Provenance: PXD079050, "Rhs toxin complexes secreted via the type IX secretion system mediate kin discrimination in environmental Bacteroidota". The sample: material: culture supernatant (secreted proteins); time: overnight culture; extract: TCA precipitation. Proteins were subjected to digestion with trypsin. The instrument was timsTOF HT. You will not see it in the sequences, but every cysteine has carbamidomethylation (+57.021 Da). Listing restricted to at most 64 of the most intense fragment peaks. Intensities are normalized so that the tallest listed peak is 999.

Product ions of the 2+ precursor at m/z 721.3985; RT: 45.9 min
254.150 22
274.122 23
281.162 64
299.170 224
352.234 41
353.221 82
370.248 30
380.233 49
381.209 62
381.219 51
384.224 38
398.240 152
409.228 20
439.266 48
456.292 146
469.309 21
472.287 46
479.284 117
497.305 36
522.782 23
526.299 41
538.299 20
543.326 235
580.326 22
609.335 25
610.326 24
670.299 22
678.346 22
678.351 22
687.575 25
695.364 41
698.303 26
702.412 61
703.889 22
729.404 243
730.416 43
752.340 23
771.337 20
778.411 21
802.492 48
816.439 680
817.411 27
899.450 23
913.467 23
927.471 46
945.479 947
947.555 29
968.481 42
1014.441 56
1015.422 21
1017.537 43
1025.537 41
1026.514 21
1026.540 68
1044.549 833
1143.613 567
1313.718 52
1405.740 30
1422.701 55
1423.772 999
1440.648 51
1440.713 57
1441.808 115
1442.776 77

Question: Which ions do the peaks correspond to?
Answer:
456.292: y4
543.326: y5
729.404: y6
816.439: y7
945.479: y8
1044.549: y9
522.782: y9²⁺
1143.613: y10
1313.718: y12
299.170: b3
398.240: b4
497.305: b5
899.450: b8
439.266: y4-NH3
526.299: y5-NH3
927.471: y8-H2O
1026.540: y9-H2O
281.162: b3-H2O
380.233: b4-H2O
381.209: b4-NH3
695.364: b7-H2O
968.481: b9-H2O
469.309: a5

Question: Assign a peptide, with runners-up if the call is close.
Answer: QGIVVESWSPLAR [99%]

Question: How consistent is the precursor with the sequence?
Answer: Theory gives m/z 721.3935; the error is then +6.9 ppm.

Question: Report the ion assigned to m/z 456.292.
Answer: Ion y4 is the peak at m/z 456.292: the last 4 residues (PLAR), charge 1+.